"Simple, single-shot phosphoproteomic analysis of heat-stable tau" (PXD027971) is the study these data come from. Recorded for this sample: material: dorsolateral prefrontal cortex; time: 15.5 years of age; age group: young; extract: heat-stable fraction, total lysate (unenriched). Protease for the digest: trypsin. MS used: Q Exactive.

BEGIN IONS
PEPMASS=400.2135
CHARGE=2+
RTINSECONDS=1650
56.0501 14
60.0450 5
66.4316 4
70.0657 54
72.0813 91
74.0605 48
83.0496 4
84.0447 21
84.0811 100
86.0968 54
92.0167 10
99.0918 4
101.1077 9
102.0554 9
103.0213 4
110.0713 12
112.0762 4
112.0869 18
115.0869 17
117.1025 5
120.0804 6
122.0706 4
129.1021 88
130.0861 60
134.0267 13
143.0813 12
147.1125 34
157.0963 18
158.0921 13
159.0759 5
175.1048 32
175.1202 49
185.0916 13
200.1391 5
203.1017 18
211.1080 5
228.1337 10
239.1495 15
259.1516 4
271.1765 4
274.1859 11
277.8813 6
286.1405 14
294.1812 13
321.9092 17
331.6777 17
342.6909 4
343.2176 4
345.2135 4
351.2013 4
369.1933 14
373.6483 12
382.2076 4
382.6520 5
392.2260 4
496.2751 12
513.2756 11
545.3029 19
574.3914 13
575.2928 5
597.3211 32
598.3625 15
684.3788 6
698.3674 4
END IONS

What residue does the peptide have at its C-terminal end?
Lysine, i.e. K.

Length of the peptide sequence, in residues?
Number of residues: 7.

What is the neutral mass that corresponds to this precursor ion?
Taking the proton mass 1.00728 off the m/z and then multiplying by 2 gives 798.412 Da.

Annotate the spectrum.
  147.1125 y1 +K
  294.1812 y2 +F
  496.2751 y4 +TT
  597.3211 y5 +T
  698.3674 y6 +T
  203.1017 b2 +TT
  129.1021 y1-H2O
  130.0861 y1-NH3
  185.0916 b2-H2O
  286.1405 b3-H2O
  74.0605 a1
  175.1048 a2
  84.0811 K-NH3 immonium
  101.1077 K immonium
  120.0804 F immonium

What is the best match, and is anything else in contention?
  TTTTTFK 99%

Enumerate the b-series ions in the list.
b2.

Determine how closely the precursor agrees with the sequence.
That is an error of +0.1 ppm, since the calculated m/z is 400.2134.